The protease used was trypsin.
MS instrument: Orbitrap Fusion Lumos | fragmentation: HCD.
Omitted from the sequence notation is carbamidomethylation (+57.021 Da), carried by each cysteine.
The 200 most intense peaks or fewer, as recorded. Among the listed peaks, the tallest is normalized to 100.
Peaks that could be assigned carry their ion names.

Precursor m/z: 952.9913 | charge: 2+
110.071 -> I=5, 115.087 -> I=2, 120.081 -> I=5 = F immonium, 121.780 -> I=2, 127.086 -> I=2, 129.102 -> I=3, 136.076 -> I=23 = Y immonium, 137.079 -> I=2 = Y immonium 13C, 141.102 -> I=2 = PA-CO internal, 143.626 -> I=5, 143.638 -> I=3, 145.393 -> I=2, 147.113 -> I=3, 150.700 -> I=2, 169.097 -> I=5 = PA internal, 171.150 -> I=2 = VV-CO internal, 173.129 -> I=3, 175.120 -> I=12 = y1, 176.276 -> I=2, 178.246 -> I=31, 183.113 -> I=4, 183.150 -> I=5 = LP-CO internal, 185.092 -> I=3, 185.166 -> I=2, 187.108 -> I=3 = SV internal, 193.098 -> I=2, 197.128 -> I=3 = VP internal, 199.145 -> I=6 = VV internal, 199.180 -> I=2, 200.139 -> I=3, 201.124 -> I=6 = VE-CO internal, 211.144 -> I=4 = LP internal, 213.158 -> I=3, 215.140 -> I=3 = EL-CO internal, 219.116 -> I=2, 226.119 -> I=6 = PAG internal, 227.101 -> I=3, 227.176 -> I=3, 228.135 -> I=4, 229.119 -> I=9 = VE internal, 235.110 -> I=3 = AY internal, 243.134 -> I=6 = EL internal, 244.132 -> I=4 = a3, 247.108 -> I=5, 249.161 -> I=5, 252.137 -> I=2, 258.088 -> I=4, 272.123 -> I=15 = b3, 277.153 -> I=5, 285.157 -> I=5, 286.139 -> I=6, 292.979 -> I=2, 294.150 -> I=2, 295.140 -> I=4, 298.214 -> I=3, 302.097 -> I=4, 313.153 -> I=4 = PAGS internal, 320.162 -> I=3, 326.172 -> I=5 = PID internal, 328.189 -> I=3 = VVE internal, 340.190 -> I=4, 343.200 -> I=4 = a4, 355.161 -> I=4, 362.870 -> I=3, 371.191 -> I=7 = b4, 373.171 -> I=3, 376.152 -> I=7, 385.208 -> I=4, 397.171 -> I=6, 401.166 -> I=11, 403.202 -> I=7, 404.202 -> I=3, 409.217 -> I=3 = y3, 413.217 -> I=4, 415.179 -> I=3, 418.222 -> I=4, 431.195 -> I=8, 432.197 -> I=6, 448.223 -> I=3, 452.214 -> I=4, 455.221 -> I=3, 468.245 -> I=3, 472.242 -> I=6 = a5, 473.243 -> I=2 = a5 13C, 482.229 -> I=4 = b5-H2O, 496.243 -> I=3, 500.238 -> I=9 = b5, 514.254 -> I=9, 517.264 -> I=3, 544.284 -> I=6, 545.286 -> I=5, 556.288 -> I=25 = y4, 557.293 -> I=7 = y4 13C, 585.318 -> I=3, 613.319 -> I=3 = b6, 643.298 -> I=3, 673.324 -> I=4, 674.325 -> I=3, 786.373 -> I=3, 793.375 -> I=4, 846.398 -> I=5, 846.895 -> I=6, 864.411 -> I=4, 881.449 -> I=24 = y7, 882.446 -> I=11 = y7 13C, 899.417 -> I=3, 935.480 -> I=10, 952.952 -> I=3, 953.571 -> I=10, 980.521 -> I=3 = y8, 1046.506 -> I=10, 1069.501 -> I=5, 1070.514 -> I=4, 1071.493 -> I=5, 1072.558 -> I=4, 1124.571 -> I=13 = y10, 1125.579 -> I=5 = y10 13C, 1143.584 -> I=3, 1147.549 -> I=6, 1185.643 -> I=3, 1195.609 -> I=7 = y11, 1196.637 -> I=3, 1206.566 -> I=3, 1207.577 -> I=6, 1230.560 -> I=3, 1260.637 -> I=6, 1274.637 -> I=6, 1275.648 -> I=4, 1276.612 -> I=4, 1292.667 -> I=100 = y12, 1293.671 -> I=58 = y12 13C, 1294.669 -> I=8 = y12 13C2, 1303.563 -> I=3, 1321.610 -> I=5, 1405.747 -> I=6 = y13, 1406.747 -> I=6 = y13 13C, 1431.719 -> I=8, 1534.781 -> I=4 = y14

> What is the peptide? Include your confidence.
1. GDVVELPAGSVPIDFAYR | 99%